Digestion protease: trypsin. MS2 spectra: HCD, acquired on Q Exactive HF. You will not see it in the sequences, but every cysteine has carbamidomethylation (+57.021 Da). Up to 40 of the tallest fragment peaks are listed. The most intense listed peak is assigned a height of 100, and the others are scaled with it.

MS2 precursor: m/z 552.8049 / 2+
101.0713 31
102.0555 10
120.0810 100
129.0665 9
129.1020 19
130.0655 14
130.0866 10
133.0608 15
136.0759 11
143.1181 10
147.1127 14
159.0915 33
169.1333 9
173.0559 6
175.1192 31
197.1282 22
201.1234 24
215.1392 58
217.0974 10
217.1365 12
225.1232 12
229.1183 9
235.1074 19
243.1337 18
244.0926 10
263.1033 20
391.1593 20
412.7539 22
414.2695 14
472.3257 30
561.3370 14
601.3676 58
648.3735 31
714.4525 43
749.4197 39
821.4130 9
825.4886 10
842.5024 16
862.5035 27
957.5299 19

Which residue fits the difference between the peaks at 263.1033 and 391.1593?
Gap: 128.0560 | Match: glutamine (Q) | Residue mass: 128.0586

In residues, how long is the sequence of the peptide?
Residue count: 9.

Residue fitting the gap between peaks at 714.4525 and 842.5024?
Taking the difference yields 128.0499, in agreement with glutamine (Q), residue mass 128.0586.

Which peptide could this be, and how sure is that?
* FDQIEALLR (very high)

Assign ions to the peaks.
| m/z | ion |
|---|---|
| 101.0713 | Imm-Q |
| 102.0555 | Imm-E |
| 120.0810 | Imm-F |
| 175.1192 | y1 |
| 215.1392 | internal IE-CO |
| 225.1232 | internal IE-H2O |
| 235.1074 | a2 |
| 243.1337 | internal IE |
| 244.0926 | internal DQ |
| 263.1033 | b2 |
| 391.1593 | b3 |
| 412.7539 | y7-H2O^2 |
| 472.3257 | y4 |
| 601.3676 | y5 |
| 714.4525 | y6 |
| 825.4886 | y7-NH3 |
| 842.5024 | y7 |
| 957.5299 | y8 |